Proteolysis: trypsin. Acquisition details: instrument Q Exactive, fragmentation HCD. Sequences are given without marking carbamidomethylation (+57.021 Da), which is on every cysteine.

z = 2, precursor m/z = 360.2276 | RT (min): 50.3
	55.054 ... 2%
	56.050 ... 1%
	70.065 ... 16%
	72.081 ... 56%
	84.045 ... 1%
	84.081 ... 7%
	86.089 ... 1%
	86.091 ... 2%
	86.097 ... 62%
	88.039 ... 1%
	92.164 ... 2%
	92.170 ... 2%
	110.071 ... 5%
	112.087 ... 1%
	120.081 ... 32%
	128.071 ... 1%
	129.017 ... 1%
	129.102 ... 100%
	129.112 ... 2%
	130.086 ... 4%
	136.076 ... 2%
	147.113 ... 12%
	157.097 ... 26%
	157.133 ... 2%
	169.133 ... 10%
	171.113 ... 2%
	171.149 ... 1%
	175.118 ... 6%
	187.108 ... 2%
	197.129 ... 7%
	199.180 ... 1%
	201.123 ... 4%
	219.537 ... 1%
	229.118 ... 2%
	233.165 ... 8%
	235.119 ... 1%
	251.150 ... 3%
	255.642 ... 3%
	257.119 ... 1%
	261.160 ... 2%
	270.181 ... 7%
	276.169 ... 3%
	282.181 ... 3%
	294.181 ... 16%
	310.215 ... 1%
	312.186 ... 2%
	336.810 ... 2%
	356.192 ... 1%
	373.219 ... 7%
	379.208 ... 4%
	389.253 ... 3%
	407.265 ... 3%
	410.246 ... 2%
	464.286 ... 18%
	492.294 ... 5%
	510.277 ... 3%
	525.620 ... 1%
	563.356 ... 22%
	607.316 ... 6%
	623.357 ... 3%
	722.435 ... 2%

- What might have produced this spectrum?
  GVVGLFK
Chance of being right: 98%
Next best: none found

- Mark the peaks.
    147.113 y(1)+
  294.181 y(2)+
  407.265 y(3)+
  464.286 y(4)+
  563.356 y(5)+
  282.181 y(5)++
  157.097 b(2)+
  130.086 y(1)-NH3+
  276.169 y(2)-H2O+
  389.253 y(3)-H2O+
  129.102 a(2)+
  171.113 int(GL)
  233.165 int(LF-CO)
  261.160 int(LF)
  270.181 int(VGL)
  72.081 immonium V
  84.081 immonium K-NH3
  86.097 immonium L/I
  120.081 immonium F

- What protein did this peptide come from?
  Myotubularin-related protein 13 (Sbf2, E9PXF8), residues 1202 to 1208; the same sequence is also encoded elsewhere (other genes: 1).

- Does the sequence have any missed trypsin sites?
  There are none.